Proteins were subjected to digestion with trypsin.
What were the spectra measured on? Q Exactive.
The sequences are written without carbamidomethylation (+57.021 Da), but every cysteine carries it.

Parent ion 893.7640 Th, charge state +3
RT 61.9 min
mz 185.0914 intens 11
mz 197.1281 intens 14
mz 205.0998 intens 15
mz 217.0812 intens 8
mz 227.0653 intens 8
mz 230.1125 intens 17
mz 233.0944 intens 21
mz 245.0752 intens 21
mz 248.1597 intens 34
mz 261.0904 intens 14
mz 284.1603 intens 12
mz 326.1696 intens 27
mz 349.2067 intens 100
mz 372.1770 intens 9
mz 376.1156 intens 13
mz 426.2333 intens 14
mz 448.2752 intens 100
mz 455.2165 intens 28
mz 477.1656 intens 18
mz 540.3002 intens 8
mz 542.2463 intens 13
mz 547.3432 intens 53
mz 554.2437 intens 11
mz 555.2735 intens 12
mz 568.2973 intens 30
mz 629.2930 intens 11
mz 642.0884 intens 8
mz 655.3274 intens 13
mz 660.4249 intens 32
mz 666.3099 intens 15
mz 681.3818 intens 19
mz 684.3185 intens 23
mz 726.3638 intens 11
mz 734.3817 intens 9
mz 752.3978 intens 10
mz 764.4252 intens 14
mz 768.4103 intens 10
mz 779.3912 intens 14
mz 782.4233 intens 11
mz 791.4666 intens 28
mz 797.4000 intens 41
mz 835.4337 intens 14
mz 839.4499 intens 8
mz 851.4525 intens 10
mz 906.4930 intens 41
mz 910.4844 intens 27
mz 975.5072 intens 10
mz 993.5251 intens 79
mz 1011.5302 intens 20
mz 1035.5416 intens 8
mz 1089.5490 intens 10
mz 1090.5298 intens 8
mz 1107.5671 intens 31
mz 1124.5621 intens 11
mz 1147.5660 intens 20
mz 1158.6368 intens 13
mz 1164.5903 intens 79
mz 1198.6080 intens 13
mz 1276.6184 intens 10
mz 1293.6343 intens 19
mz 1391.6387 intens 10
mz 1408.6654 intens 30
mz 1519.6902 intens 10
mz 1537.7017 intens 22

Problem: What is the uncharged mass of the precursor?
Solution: With 1.00728 as the proton mass, (m/z − 1.00728) × 3 = 2678.270 Da.

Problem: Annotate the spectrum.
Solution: 248.1597 y2 +TK, 349.2067 y3 +T, 448.2752 y4 +V, 547.3432 y5 +V, 660.4249 y6 +L, 791.4666 y7 +M, 906.4930 y8 +D, 993.5251 y9 +S, 1107.5671 y10 +N, 1164.5903 y11 +G, 1293.6343 y12 +E, 1408.6654 y13 +D, 1537.7017 y14 +E, 230.1125 b3 +AAS, 426.2333 b5 +PV, 555.2735 b6 +E, 684.3185 b7 +E, 797.4000 b8 +L, 910.4844 b9 +L, 1011.5302 b10 +T, 975.5072 y9-H2O, 1089.5490 y10-H2O, 1147.5660 y11-NH3, 1391.6387 y13-NH3, 1519.6902 y14-H2O, 666.3099 b7-H2O, 779.3912 b8-H2O, 1124.5621 b11-H2O, 185.0914 internal-SP, 197.1281 internal-PV, 205.0998 internal-TM-CO, 217.0812 internal-ED-CO, 227.0653 internal-ED-H2O, 233.0944 internal-TM, 245.0752 internal-ED, 261.0904 internal-ME, 284.1603 internal-SPV, 326.1696 internal-PVE, 372.1770 internal-EEL, 376.1156 internal-MED, 477.1656 internal-TMED, 568.2973 internal-PVEEL, 681.3818 internal-PVEELL

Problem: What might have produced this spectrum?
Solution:
1) AASPVEELLTMEDEGNSDMLVVTTK: 0.99

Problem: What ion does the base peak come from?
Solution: You are looking at y3 at m/z 349.2067, which corresponds to the last 3 residues (TTK), charge 1+.

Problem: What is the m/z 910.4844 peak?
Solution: Identity of m/z 910.4844: b9 - the first 9 residues (AASPVEELL), charge 1+.

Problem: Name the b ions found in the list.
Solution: b3, b5, b6, b7, b8, b9 and b10.